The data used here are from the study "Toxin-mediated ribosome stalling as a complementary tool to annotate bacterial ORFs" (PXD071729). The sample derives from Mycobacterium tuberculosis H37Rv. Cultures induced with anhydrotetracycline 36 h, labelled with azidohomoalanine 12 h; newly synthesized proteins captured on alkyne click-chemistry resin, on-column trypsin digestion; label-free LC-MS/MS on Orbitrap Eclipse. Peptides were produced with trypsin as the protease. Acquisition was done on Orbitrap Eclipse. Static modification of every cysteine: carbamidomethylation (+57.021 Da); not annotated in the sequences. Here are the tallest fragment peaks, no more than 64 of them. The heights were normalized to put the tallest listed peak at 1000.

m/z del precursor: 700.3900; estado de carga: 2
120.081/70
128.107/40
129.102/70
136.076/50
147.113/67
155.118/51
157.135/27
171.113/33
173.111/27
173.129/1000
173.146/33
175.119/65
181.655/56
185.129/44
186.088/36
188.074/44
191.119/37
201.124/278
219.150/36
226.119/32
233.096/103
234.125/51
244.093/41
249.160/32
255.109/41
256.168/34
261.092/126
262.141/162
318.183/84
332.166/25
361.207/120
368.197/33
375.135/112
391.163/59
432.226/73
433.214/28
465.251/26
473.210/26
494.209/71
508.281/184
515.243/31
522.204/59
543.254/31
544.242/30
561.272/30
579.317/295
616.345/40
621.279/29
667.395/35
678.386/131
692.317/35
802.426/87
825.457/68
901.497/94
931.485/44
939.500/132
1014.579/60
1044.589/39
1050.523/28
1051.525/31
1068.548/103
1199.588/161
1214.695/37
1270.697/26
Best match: GQSLIVWAIAEGR
Match confidence: 0.90
PTMs: none; Elemental formula: C63H102N18O18; Calculated monoisotopic mass: 1398.7619 Da; Precursor mass error: +2.5 ppm; Matched intensity: 11%; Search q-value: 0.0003; Species: Mycobacterium tuberculosis; Precursor neutral mass: 1398.765 Da; Residues whose order the peaks leave open: G1-Q2, S3-L4, A8-I9, A10-G12
Peak identities: y1 = 175.119, y4 = 432.226, y6 = 616.345, y7 = 802.426, y8 = 901.497, y9 = 1014.579, y11 = 1214.695, b2 = 186.088, b3-H2O = 255.109, b4-H2O = 368.197
Probably co-isolated: TVMENFVAFVDK (2+), giving y1 = 147.113, b2 = 201.124, y2 = 262.141, b3 = 332.166, y4 = 508.281, y5 = 579.317, y6 = 678.386, y7 = 825.457, y8 = 939.500, y9 = 1068.548, y10 = 1199.588